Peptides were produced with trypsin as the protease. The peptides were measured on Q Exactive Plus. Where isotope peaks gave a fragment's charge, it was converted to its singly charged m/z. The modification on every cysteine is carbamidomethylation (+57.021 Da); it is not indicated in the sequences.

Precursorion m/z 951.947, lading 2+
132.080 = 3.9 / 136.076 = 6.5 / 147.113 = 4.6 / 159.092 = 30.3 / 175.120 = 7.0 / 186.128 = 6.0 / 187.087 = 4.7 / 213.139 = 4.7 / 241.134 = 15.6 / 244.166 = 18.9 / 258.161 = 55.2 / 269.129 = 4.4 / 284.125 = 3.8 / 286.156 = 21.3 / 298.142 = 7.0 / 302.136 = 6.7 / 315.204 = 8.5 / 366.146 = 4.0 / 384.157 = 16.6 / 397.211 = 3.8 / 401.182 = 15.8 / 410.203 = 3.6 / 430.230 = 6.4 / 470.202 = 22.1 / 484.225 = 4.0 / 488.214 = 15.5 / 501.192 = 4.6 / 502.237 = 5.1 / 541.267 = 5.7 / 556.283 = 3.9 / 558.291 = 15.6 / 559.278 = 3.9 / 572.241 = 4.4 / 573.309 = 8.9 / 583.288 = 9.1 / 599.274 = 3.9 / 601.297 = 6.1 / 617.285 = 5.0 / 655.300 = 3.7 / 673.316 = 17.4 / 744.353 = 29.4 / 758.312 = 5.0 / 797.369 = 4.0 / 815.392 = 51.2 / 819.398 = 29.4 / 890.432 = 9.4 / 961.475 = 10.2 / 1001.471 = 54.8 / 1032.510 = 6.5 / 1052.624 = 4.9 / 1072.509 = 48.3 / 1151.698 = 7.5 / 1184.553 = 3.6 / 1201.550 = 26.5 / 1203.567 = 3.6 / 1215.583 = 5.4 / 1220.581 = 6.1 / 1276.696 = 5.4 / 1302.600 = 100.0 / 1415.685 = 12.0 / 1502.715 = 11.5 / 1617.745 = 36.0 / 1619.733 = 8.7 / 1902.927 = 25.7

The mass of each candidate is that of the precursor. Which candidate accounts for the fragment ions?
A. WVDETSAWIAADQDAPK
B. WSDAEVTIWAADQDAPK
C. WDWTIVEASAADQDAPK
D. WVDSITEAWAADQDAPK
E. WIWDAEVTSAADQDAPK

D.

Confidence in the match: high
Ions assigned: y1 = 147.113; immonium W = 159.092; y2 = 244.166; a2 = 258.161; int. DAP = 284.125; b2 = 286.156; int. VDS = 302.136; y3 = 315.204; b3 = 401.182; y4 = 430.230; b4-18 = 470.202; b4 = 488.214; y5-17 = 541.267; y5 = 558.291; a5 = 573.309; b5-18 = 583.288; b5 = 601.297; y6-18 = 655.300; y6 = 673.316; y7 = 744.353; y8 = 815.392; y9 = 1001.471; y10 = 1072.509; y11 = 1201.550; y12 = 1302.600; y13 = 1415.685; y14 = 1502.715; y15 = 1617.745